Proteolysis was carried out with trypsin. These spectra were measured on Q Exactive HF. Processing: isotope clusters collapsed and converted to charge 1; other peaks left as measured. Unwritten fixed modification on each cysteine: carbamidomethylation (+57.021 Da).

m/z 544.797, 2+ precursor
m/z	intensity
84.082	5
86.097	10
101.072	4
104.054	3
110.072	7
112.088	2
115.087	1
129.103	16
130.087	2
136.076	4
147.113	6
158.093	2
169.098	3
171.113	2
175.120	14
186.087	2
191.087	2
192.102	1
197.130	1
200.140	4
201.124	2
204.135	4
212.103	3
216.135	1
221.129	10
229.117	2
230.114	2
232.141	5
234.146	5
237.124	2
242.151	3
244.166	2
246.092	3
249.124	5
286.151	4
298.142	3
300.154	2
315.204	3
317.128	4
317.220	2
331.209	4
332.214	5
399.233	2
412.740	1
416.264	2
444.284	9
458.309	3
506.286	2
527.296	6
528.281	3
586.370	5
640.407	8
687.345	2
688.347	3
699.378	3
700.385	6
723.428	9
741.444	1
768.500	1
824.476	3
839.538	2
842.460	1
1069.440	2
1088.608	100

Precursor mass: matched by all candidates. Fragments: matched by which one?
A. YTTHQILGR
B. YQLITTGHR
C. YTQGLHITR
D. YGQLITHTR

The peptide is YTTHQILGR (A).

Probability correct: 99%
Fragment annotation: immonium L/I = 86.10; immonium Q = 101.07; immonium H = 110.07; immonium R-NH3 = 112.09; immonium Y = 136.08; y1-NH3 = 158.09; y1 = 175.12; y2 = 232.14; a2 = 237.12; y7++ = 412.74; y4 = 458.31; y5 = 586.37; y6 = 723.43; y7 = 824.48